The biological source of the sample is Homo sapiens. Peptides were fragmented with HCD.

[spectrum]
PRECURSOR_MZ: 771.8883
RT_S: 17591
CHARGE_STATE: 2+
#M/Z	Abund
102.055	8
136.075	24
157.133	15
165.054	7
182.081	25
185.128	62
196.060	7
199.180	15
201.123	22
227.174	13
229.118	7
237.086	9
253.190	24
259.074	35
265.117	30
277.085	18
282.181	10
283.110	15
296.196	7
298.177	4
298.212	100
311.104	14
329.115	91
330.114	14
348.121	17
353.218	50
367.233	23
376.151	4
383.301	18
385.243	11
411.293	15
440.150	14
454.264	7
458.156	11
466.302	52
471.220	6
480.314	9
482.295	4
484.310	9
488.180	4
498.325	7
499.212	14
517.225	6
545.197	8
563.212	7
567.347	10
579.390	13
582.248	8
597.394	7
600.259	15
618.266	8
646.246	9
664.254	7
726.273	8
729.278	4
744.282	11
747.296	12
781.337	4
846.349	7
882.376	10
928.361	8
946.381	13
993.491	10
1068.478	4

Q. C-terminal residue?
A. It is tyrosine (Y).

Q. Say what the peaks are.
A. 102.055 Imm-E | 136.075 Imm-Y | 157.133 a2 | 182.081 y1 | 185.128 b2 | 199.180 internal LL-CO | 201.123 internal LS | 227.174 internal LL | 259.074 internal EM(+15.99)-H2O | 265.117 y2-CH4SO | 277.085 internal EM(+15.99) | 298.212 b3 | 311.104 y2-H2O | 329.115 y2 | 348.121 internal AEM(+15.99) | 383.301 a4 | 385.243 internal ALLS | 411.293 b4 | 440.150 y3-H2O | 458.156 y3 | 480.314 b5-H2O | 498.325 b5 | 579.390 b6-H2O | 597.394 b6 | 726.273 y7-H2O | 744.282 y7 | 781.337 y8-CH4SO | 882.376 y9-CH4SO | 928.361 y9-H2O | 946.381 y9 | 1068.478 y11-CH4SO

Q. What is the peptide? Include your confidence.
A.
#1 LALLSVTTGGTAEM(+15.99)Y - confident